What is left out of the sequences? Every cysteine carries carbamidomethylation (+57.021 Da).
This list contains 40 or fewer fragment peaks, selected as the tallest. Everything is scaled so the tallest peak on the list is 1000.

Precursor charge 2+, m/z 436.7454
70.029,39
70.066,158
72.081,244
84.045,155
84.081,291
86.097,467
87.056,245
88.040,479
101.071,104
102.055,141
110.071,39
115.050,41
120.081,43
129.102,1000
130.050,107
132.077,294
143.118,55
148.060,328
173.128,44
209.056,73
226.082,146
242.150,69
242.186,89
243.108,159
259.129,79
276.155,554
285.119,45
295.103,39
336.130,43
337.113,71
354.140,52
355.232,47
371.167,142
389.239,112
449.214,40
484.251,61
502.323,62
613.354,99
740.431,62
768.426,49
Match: NQQLIKE
Reliability: 99%
Modifications: none
Formula: C37H65N11O13
Calculated monoisotopic mass: 871.4763 Da
Error: -0.1 ppm
Intensity explained: 56%
Bonds covered: 5 of 6
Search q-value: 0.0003
From protein: Transforming acidic coiled-coil-containing protein 3 (TACC3, Q9Y6A5)
Residues: 102-108
Species: Homo sapiens
Measured neutral mass: 871.476 Da
Annotated peaks:
imm E-H2O: 84.045
imm K-NH3: 84.081
imm L/I: 86.097
a1: 87.056
imm Q: 101.071
imm E: 102.055
y1-H2O: 130.050
y1: 148.060
b2-NH3: 226.082
internal-QL: 242.150
internal-IK: 242.186
b2: 243.108
y2-NH3: 259.129
y2: 276.155
b3-NH3: 354.140
internal-QLI: 355.232
b3: 371.167
y3: 389.239
b4: 484.251
y4: 502.323
y5-NH3: 613.354
y6-H2O: 740.431

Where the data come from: Taxonomy: Homo sapiens. Experimental condition: strain: HEK 293T cells (expression host); material: purified recombinant Sgk3 protein; extract: GluC digest. Proteins were digested with Glu-C. MS instrument: Q Exactive. Multiply charged fragments may be listed at their singly charged m/z, since the data were charge-deconvoluted.